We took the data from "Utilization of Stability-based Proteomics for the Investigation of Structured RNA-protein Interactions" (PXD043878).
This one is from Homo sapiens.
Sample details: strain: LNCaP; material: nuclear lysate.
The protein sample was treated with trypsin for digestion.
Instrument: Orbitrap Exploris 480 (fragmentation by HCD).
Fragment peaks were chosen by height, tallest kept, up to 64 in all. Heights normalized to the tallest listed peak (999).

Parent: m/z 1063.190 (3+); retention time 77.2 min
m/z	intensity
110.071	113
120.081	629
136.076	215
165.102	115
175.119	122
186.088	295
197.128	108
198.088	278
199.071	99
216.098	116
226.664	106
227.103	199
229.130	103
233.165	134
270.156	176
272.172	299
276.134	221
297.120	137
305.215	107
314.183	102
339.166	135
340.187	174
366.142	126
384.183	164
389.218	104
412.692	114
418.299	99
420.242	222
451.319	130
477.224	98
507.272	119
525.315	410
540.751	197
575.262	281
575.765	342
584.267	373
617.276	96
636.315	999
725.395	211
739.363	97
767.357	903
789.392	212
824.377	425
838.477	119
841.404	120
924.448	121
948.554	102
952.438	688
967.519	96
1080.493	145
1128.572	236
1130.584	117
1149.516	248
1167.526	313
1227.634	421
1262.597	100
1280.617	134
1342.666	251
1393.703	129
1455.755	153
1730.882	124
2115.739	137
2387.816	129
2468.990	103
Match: [+304.2071]-DSEMGQQSLLFQIDYPEIAEGIM[+15.9949]PR (prob. 0.99)
Modifications: a TMTpro tag on the N-terminus and oxidation on M23; Formula: C133[13C]7H220N32[15N]2O46S2; Share of listed intensity explained: 69%; Source protein: Splicing factor 3A subunit 2 (SF3A2, Q15428); Order not shown by the fragments: F11-Y15, P16-I18, A19-M23
Peak identities: 175.119 y1 +R, 272.172 y2 +P, 789.392 y7, 1128.572 y10 +PEI, 420.242 b1 +[+304.2071]-D, 507.272 b2 +S, 636.315 b3 +E, 767.357 b4 +M, 824.377 b5 +G, 952.438 b6 +Q, 1080.493 b7 +Q, 1167.526 b8 +S, 1280.617 b9 +L, 1393.703 b10 +L, 525.315 y5-CH4SO, 725.395 y7-CH4SO, 838.477 y8-CH4SO, 967.519 y9-CH4SO, 1227.634 y11-CH4SO, 1342.666 y12-CH4SO, 1455.755 y13-CH4SO, 1730.882 y15-CH4SO, 1149.516 b8-H2O, 1262.597 b9-H2O, 739.363 a4, 186.088 int. GQ, 198.088 int. QS-H2O, 216.098 int. QS, 227.103 int. PE, 276.134 int. FQ, 340.187 int. PEI, 389.218 int. LFQ, 120.081 imm. F, 136.076 imm. Y, 305.215 whole tag